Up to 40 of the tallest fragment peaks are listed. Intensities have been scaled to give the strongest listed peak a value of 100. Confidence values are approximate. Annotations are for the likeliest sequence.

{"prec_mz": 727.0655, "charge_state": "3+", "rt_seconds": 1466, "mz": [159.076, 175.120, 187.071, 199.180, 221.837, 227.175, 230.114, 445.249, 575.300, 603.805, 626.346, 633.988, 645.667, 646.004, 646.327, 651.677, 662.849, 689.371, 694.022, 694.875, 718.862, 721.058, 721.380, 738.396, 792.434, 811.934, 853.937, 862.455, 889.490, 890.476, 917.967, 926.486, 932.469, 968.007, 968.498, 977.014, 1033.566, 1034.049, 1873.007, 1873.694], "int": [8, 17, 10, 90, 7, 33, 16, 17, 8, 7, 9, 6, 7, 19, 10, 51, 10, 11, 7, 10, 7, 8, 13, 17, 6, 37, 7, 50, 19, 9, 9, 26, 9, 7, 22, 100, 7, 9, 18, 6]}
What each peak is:
| m/z | ion |
|---|---|
| 175.120 | y1 +R |
| 626.346 | y10^2+ |
| 694.875 | y11^2+ +H |
| 738.396 | y12^2+ +S |
| 811.934 | y13^2+ +F |
| 862.455 | y14^2+ +T |
| 926.486 | y15^2+ +Q |
| 977.014 | y16^2+ +T |
| 651.677 | y16^3+ |
| 1033.566 | y17^2+ +I |
| 689.371 | y17^3+ |
| 227.175 | b2 +LI |
| 853.937 | y14-17^2+ |
| 917.967 | y15-17^2+ |
| 968.007 | y16-18^2+ |
| 968.498 | y16-17^2+ |
| 199.180 | a2 |
| 721.058 | p-18^3+ |
| 721.380 | p-17^3+ |
| 230.114 | int TQ |
Proposed peptide: LITQTFSHHNQLAQKTRR, probability 99%
Modifications: none
Molecular formula: C94H155N33O27
Calculated mass: 2178.1770 Da
Matched intensity: 73%
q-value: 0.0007
Protein match: Nuclear migration protein nudC (NUDC, Q9Y266)
Residues: 54-71
Neutral mass: 2178.175 Da
Order taken from the database: H9-R17

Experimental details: Species of origin: Homo sapiens. Conditions of this sample: strain: HEK293; material: cell lysate; extract: GFP-Trap affinity pull-down. The proteins were cleaved with trypsin. Acquired on Q Exactive HF-X with HCD.